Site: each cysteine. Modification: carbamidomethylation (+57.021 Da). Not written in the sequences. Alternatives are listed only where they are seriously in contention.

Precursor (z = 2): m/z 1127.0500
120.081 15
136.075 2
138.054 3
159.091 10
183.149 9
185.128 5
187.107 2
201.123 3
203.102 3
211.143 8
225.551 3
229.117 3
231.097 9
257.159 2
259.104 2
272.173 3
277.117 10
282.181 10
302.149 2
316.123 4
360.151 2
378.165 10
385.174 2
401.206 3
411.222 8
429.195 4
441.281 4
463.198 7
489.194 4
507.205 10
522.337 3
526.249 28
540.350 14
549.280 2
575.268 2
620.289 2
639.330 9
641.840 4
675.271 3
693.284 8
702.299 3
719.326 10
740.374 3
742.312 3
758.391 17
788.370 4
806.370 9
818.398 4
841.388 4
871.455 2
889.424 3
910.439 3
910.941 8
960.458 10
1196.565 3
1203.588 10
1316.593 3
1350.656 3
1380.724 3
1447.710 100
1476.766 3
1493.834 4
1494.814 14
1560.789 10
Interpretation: TEFEWLPFGSVAAVQCQAGR (90%)
Molecular formula: C101H149N27O30S
Theoretical neutral mass: 2252.0684 Da
Bonds covered: 11 of 19
Fragment annotation: imm F at 120.08, imm W at 159.09, internal LP-CO at 183.15, internal SV at 187.11, a2+ at 203.10, internal LP at 211.14, b2+ at 231.10, internal EF at 277.12, internal PFG at 302.15, b3-H2O+ at 360.15, b3+ at 378.17, internal FEW at 463.20, b4-H2O+ at 489.19, b4+ at 507.21, b5-H2O+ at 675.27, b5+ at 693.28, y6-NH3+ at 702.30, y6+ at 719.33, b6-H2O+ at 788.37, b6+ at 806.37, y7+ at 818.40, y8+ at 889.42, y9+ at 960.46, y12+ at 1203.59, y13+ at 1350.66, y14+ at 1447.71, y15+ at 1560.79

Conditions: The sample was taken from Homo sapiens. Sample conditions: material: urine; clinical group: healthy; extract: protein fraction (ultrafiltration retentate, digested); fraction: fraction 3-5; method: LC-MS/MS, Q Exactive. These are HCD spectra.